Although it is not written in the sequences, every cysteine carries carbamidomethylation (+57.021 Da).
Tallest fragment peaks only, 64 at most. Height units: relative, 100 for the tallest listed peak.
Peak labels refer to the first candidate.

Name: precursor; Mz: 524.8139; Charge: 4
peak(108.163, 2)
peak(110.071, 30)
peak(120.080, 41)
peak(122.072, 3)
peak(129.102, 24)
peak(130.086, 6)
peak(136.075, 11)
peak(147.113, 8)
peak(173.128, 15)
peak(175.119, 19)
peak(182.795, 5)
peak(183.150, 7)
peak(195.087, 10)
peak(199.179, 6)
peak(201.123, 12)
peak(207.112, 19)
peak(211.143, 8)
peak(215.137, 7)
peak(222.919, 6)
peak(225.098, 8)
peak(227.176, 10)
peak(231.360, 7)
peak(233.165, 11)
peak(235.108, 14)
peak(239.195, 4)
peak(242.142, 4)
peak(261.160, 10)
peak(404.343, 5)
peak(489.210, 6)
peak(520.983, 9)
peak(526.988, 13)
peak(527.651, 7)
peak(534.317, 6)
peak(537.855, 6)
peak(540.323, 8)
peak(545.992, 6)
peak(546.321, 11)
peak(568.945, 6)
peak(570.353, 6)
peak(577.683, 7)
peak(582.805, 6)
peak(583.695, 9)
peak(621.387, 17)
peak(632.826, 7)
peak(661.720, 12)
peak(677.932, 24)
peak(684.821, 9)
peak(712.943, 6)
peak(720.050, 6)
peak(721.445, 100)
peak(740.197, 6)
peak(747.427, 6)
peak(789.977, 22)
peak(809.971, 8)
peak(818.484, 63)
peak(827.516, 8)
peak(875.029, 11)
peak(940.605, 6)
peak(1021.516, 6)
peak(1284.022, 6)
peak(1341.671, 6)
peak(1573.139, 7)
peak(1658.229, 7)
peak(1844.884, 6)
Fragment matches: 110.071 immonium H; 120.080 immonium F; 173.128 a2; 175.119 y1; 195.087 int(GH); 199.179 int(II-CO); 201.123 b2; 207.112 int(SF-CO); 215.137 int(LT); 225.098 int(HS); 227.176 int(II); 233.165 int(FI-CO); 235.108 int(SF); 261.160 int(FI); 526.988 y14^3; 545.992 y15^3; 546.321 y15^3 M+1; 621.387 y11^2; 661.720 y18^3; 677.932 y12^2; 721.445 y13^2; 789.977 y14^2; 809.971 y15-NH3^2; 818.484 y15^2; 827.516 y7-NH3; 875.029 y16^2
Candidates:
1. ISFIGHSLGNIIIRSVLTR: very strong
Mods: none | Elemental formula: C95H162N28O25 | Calculated mass: 2095.2266 Da | Precursor mass error: -0.0 ppm | Share of listed intensity explained: 66% | Cleavages seen: 9 of 18 | Measured neutral mass: 2095.226 Da | Stretches of unproven order: G9-T18

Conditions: Recorded for this sample: run type: standard. Precursors were fragmented using HCD. No biological sample was used; the peptides were synthesised.